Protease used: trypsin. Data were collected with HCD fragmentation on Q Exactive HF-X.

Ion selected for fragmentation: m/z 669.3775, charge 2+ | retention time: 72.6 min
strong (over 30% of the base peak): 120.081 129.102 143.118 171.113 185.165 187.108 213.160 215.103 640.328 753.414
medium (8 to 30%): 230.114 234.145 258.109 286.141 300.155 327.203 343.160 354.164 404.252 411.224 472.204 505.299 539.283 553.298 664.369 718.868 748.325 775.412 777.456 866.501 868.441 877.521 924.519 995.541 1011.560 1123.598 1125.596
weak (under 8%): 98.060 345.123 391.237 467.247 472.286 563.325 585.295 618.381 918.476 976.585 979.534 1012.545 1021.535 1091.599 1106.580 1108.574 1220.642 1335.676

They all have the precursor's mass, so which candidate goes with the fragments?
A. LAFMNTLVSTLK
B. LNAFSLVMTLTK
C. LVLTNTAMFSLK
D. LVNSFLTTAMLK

D
Matched b and y ions by option: 0 for A, 0 for B, 2 for C and 9 for D.

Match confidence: 99%
Fragment matches: y3 at 391.237, y5 at 563.325, y6 at 664.369, y7 at 777.456, y8 at 924.519, y9 at 1011.560, y10 at 1125.596, b2 at 213.160, b3 at 327.203, y1-H2O at 129.102, y10-NH3 at 1108.574, a2 at 185.165, Imm-F at 120.081
Probably co-isolated: VAVGELTDEDVKMITGLSK (3+, m/z 669.02): b2 at 171.113, y2 at 234.145, y4 at 404.252, y5 at 505.299, y6 at 618.381, y8 at 877.521, y9 at 976.585, y12 at 1335.676